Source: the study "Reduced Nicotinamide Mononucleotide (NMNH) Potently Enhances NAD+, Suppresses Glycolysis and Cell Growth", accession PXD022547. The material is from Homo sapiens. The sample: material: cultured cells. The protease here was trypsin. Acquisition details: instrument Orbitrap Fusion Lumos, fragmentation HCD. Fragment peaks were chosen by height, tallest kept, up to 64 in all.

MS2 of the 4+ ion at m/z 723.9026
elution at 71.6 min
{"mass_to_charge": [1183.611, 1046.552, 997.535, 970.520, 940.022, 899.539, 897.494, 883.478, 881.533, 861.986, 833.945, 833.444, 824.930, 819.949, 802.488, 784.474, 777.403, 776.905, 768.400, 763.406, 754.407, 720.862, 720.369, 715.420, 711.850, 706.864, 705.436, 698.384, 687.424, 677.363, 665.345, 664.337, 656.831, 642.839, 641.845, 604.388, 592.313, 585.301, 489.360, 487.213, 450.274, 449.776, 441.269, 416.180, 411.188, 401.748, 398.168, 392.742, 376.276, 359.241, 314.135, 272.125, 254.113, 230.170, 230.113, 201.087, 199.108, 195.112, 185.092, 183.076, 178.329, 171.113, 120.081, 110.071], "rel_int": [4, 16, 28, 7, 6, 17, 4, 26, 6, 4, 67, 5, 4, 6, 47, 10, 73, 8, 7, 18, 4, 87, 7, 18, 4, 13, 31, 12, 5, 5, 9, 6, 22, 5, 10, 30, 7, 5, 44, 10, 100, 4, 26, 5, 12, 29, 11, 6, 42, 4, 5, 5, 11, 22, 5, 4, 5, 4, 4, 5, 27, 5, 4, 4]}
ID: [Acetyl]-ASASGAMAK[TMT6plex]HEQILVLDPPTDLK[TMT6plex]
How sure: confident, 99%
Formula: C122[13C]8H216N30[15N]2O39S | Precursor error: -0.7 ppm | Intensity explained: 81% | Bond coverage: 18 of 22 | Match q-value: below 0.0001 | Protein match: Vesicle-associated membrane protein-associated protein A (VAPA, Q9P0L0) | Residues: 2-24 | Observed mass: 2891.581 Da | Stretches of unproven order: A1-S2, S4-G5, M7-K9
Matched peaks: {"450.274": "y6^2", "720.862": "b12^2", "777.403": "b13^2", "833.945": "b14^2", "802.488": "y5", "489.360": "y2", "376.276": "y1", "705.436": "y4", "604.388": "y3", "401.748": "y5^2", "997.535": "b17^2", "441.269": "y6-H2O^2", "883.478": "b15^2", "230.170": "cleaved tag", "656.831": "b11^2", "899.539": "y6", "1046.552": "b9", "411.188": "DPPT internal", "398.168": "b5-H2O", "254.113": "b3-H2O", "487.213": "b6", "784.474": "y5-H2O", "768.400": "b13-H2O^2", "592.313": "b10^2", "392.742": "y5-H2O^2", "940.022": "b16^2", "881.533": "y6-H2O", "314.135": "PTD internal", "272.125": "b3", "183.076": "b2-H2O", "199.108": "PT internal", "416.180": "b5", "687.424": "y4-H2O", "171.113": "PT-CO internal", "110.071": "H immonium", "201.087": "b2", "711.850": "b12-H2O^2", "1183.611": "b10", "195.112": "PP internal"}